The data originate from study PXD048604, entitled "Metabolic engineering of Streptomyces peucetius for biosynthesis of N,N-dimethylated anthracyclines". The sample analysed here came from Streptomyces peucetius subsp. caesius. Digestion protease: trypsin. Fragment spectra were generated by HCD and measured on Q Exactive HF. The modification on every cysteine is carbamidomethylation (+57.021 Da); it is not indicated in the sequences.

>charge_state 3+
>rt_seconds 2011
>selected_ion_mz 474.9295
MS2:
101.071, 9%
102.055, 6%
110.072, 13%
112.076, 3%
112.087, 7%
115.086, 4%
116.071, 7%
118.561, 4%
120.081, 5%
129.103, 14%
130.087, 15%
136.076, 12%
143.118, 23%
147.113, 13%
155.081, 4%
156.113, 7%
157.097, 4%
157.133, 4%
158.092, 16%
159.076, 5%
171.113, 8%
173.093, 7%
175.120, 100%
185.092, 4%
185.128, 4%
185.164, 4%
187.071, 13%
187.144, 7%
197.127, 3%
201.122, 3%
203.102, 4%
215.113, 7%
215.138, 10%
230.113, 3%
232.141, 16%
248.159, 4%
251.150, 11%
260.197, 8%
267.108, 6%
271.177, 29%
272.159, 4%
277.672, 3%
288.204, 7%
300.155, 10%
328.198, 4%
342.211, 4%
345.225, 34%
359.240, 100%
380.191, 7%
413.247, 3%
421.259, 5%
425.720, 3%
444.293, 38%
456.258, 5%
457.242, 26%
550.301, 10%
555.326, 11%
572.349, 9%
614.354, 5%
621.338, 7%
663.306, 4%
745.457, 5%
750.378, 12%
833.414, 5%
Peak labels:
- y1, 175.120
- y2, 232.141
- y3, 345.225
- y4, 444.293
- y5, 572.349
- b2, 171.113
- b4, 421.259
- b5, 550.301
- b6, 621.338
- b7, 750.378
- y1-NH3, 158.092
- y2-NH3, 215.113
- y3-NH3, 328.198
- y5-NH3, 555.326
- b8-H2O, 833.414
- a2, 143.118
- internal TQ, 230.113
- internal LH, 251.150
- internal HE, 267.108
- internal LHE, 380.191
- immonium Q, 101.071
- immonium E, 102.055
- immonium H, 110.072
- immonium R-NH3, 112.087
Candidate peptides: {"AVLHEAETQVLGR": "99%"}
Mods: none
Elemental formula: C61H103N19O20
Precursor error: +2.8 ppm
Share of listed intensity explained: 49%
Bonds covered: 10 of 12
Observed mass: 1421.767 Da
Order taken from the database: A1-V2, L3-H4